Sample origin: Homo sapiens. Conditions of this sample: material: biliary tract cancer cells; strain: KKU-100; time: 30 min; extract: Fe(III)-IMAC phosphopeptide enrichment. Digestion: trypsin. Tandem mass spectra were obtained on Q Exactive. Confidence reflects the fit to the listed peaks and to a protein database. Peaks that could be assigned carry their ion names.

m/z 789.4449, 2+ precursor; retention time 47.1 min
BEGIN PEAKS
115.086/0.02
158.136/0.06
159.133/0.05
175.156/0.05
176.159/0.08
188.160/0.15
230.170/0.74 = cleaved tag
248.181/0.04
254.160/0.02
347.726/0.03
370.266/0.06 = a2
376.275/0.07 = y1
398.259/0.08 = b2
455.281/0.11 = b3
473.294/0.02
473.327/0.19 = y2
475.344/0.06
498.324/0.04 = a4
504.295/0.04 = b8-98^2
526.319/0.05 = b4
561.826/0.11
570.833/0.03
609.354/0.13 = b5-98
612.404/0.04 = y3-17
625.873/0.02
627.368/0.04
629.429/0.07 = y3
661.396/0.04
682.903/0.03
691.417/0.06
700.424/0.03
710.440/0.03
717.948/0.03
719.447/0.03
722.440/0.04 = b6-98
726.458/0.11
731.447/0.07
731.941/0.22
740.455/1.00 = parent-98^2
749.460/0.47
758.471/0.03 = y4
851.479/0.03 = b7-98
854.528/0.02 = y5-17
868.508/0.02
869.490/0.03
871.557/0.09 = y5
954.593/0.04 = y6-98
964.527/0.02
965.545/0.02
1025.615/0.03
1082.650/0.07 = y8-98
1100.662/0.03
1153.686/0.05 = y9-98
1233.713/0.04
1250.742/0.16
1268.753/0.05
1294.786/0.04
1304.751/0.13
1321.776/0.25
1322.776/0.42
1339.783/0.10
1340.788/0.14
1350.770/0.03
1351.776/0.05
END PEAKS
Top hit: (+229.16)-PAGAT(+79.97)LERPK(+229.16)
Est. probability: 0.99
PTMs: a TMT 6/10/11-plex tag on the N-terminus, phosphorylation on T5 and a TMT 6/10/11-plex tag on K10
Elemental formula: C61[13C]8H119N16[15N]2O21P
Calculated monoisotopic mass: 1576.8744 Da
Matched intensity: 46%
Backbone bonds with an ion: 8 of 9
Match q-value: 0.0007
Taxon: Homo sapiens